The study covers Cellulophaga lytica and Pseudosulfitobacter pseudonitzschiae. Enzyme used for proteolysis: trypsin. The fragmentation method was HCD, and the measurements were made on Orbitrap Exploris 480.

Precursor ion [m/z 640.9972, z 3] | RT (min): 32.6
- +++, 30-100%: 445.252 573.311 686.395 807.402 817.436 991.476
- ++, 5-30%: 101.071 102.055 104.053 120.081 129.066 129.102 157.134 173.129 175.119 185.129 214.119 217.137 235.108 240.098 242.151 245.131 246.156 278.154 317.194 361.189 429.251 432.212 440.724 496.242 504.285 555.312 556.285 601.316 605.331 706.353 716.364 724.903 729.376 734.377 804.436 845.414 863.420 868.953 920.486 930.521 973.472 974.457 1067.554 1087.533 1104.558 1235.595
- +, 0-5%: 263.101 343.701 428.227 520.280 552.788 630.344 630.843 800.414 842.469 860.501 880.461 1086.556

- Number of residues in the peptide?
  A total of 16 residues.

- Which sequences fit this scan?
    DFKLTEEQLMIQQAAR, 90%

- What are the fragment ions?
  {"immonium Q": 101.071, "immonium E": 102.055, "immonium M": 104.053, "immonium F": 120.081, "y1": 175.119, "int LM-CO": 217.137, "a2": 235.108, "int QL": 242.151, "int LM": 245.131, "y2": 246.156, "b2": 263.101, "y3": 317.194, "y6++": 343.701, "y4-NH3": 428.227, "b7++": 432.212, "y4": 445.252, "b8++": 496.242, "b4": 504.285, "b9++": 552.788, "y5-NH3": 556.285, "y5": 573.311, "b5": 605.331, "y6": 686.395, "b6-H2O": 716.364, "b6": 734.377, "y7-NH3": 800.414, "y7": 817.436, "b7-H2O": 845.414, "b7": 863.420, "y8": 930.521, "b8-H2O": 973.472, "b8-NH3": 974.457, "b8": 991.476, "b9-H2O": 1086.556, "b9-NH3": 1087.533, "b9": 1104.558, "b10": 1235.595}

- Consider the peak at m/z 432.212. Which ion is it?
  The signal at m/z 432.212 corresponds to b7++, namely the first 7 residues (DFKLTEE), charge 2+.

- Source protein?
  Cyclohex-1-ene-1-carbonyl-CoA dehydrogenase (Celly_2036, F0RDU7, Cellulophaga lytica), residues 2 to 17.

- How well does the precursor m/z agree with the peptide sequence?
  Error in ppm: -4.0 (calculated m/z 640.9998).

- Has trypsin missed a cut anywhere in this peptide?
  n = 1; after K3.